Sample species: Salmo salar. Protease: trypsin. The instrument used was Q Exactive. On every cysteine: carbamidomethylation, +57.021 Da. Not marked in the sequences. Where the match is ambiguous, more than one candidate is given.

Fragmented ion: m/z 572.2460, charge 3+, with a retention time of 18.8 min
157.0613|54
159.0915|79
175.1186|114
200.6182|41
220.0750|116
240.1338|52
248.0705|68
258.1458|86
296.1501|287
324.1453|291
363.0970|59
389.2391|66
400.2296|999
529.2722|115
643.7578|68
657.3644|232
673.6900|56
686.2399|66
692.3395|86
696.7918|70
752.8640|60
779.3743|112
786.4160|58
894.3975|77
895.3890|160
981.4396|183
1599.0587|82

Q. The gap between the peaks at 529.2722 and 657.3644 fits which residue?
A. The residue matching the gap of 128.0922 is lysine (K), residue mass 128.0950.

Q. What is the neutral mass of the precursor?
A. The value is 1713.716 Da, the product of (m/z − 1.00728) and 3.

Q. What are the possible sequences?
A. HWSCDENEKEPGAR
Confidence in the match: confident, 99%

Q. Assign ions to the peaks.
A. y(1)+ = 175.1186; y(4)+ = 400.2296; y(4)++ = 200.6182; y(5)+ = 529.2722; y(6)+ = 657.3644; y(7)+ = 786.4160; b(2)+ = 324.1453; b(5)+ = 686.2399; a(2)+ = 296.1501; EK-H2O internal = 240.1338; EK internal = 258.1458; imm. W = 159.0915
Further peaks fit a co-eluting peptide: CSDSTSDLEK/2 at m/z 571.24, with b(2)+ = 248.0705; b(3)+ = 363.0970; y(3)+ = 389.2391; y(7)+ = 779.3743; y(8)+ = 894.3975; y(9)+ = 981.4396